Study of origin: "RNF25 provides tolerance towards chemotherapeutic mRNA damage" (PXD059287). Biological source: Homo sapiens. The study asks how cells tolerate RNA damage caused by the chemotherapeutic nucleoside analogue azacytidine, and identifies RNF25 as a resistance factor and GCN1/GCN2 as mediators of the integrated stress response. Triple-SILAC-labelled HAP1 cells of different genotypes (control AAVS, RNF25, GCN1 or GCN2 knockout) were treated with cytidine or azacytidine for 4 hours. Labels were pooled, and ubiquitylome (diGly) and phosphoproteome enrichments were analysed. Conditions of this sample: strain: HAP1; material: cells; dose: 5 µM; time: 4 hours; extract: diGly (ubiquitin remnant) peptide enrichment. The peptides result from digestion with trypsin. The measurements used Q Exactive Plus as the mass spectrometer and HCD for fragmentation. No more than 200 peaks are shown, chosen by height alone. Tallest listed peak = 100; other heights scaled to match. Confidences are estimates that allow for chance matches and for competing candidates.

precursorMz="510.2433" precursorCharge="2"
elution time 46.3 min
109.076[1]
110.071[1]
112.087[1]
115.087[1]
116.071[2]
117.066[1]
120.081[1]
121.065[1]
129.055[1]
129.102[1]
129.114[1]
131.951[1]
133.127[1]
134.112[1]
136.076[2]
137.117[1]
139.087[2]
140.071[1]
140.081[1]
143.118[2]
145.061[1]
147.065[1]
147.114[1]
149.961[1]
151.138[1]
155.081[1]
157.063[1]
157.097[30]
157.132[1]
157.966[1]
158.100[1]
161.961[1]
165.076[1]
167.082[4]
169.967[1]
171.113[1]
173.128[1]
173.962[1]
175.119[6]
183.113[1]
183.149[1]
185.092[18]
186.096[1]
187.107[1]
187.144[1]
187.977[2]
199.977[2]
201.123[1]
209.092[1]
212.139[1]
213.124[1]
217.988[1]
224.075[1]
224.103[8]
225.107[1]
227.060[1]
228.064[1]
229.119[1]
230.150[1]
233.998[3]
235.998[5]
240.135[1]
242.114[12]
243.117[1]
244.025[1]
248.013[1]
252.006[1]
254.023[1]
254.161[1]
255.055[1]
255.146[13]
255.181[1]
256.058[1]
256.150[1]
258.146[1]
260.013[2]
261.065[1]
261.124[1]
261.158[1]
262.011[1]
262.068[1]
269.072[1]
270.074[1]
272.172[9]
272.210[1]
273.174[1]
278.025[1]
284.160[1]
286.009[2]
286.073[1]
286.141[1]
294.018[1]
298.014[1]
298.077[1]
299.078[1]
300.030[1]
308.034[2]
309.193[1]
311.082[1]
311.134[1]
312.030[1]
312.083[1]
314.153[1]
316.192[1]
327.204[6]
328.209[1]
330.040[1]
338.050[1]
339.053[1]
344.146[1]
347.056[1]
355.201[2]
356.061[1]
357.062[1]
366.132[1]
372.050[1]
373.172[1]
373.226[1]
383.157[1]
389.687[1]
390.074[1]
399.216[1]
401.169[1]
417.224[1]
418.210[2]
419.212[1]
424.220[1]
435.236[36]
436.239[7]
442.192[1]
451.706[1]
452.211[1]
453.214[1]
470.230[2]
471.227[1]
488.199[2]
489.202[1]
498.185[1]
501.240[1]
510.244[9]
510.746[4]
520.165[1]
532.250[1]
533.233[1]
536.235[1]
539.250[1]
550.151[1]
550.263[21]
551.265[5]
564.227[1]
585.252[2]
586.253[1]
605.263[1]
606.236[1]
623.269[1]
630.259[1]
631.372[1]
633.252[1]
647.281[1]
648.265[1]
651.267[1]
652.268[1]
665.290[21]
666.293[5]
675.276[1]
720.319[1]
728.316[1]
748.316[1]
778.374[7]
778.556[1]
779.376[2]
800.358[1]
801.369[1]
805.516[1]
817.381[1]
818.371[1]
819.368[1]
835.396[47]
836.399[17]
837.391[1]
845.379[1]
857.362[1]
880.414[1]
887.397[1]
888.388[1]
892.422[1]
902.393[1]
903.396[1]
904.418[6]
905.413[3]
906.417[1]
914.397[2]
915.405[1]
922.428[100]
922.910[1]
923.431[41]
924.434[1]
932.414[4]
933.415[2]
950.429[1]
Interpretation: PSGLDDYPR
Match probability: 99%
Theoretical neutral mass: 1018.4720 Da
Intensity explained: 84%
Bonds covered: 8 of 8
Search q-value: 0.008
Protein: Mannosyl-oligosaccharide glucosidase (MOGS, Q13724)
Protein positions: 579-587
Measured neutral mass: 1018.472 Da
Peptide ends: one end was not made by the enzyme
Order not fixed by the main ion series: none
Fragment matches: y1 (175.119), y2 (272.172), y3 (435.236), y4 (550.263), y5 (665.290), y6 (778.374), y6^2 (389.687), y7 (835.396), y8 (922.428), b2 (185.092), b3 (242.114), b4 (355.201), b5 (470.230), b6 (585.252), b7 (748.316), y2-H2O (254.161), y2-NH3 (255.146), y3-H2O (417.224), y3-NH3 (418.210), y4-H2O (532.250), y4-NH3 (533.233), y5-H2O (647.281), y5-NH3 (648.265), y7-H2O (817.381), y7-NH3 (818.371), y8-H2O (904.418), b2-H2O (167.082), b3-H2O (224.103), b5-H2O (452.211), a2 (157.097), a4 (327.204), a7 (720.319), p-H2O^2 (501.240), p^2 (510.244), internal SG-CO (117.066), internal GL-CO (143.118), internal SG (145.061), internal GL (171.113), internal LD-CO (201.123), internal LD (229.119), internal SGL-H2O (240.135), internal SGL (258.146), internal YP (261.124), internal GLD (286.141), internal LDD (344.146), internal SGLD (373.172), internal GLDD (401.169), R-NH3 immonium (112.087), R immonium (129.114), Y immonium (136.076), a2 iso1 (158.100), b2 iso1 (186.096), b3-H2O iso1 (225.107), b3 iso1 (243.117), y2-NH3 iso1 (256.150), y2 iso1 (273.174), a4 iso1 (328.209), y3-NH3 iso1 (419.212), y3 iso1 (436.239), b5-H2O iso1 (453.214), p^2 iso1 (510.746), y4 iso1 (551.265), b6 iso1 (586.253), y5 iso1 (666.293), y6 iso1 (779.376), y7-NH3 iso1 (819.368), y7 iso1 (836.399), y8-H2O iso1 (905.413), y8-H2O iso2 (906.417), y8 iso1 (923.431), y8 iso2 (924.434)